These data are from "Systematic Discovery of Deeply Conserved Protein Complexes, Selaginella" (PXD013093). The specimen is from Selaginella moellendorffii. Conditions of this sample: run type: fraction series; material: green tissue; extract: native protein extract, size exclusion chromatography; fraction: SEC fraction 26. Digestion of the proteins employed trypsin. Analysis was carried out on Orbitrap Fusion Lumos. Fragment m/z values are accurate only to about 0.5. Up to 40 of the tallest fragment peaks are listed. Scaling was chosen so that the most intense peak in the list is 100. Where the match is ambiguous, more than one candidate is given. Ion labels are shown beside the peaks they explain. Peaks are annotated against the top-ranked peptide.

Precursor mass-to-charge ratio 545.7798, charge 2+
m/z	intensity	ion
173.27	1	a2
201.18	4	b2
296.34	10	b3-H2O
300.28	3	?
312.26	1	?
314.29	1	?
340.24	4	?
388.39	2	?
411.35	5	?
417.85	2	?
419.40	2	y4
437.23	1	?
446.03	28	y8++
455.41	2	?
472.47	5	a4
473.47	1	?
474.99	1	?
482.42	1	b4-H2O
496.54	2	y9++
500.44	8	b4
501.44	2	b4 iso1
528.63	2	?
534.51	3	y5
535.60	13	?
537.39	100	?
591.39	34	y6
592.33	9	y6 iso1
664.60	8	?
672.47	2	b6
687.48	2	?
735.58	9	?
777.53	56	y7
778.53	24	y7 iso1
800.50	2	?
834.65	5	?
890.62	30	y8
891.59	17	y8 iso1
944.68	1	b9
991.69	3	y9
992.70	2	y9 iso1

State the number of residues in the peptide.
It contains 10 residues.

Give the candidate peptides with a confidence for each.
VTIWGDGNTK
Match probability: 99%
Lower-ranked matches: n/a

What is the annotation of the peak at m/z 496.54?
m/z 496.54 is labelled y9++, which refers to the last 9 residues (TIWGDGNTK), charge 2+.